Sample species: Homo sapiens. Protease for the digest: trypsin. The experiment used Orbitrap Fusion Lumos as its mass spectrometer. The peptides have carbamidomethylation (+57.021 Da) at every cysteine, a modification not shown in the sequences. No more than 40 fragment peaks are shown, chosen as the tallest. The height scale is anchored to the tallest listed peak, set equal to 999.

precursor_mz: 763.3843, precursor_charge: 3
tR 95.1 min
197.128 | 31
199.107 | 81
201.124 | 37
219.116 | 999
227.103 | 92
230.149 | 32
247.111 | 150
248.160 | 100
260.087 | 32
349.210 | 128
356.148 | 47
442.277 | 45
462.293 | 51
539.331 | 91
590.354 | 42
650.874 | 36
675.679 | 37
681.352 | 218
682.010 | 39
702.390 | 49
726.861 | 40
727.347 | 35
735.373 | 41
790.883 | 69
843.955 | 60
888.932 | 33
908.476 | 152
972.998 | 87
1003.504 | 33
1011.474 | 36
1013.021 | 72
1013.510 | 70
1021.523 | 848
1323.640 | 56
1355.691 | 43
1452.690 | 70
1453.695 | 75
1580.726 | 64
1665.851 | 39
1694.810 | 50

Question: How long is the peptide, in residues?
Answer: Its length is 19 residues.

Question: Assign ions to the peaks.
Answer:
* 248.160 = y2 +TK
* 349.210 = y3 +T
* 462.293 = y4 +L
* 590.354 = y5 +Q
* 843.955 = y14^2
* 908.476 = y15^2 +E
* 972.998 = y16^2 +E
* 1021.523 = y17^2 +P
* 681.352 = y17^3
* 247.111 = b2 +M(+15.99)V
* 230.149 = y2-H2O
* 219.116 = a2
* 197.128 = int. VP
* 199.107 = int. PE-CO
* 227.103 = int. PE
* 356.148 = int. PEE

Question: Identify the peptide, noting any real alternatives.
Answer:
- M(+15.99)VPEEEQELRAQLEQLTTK [secure]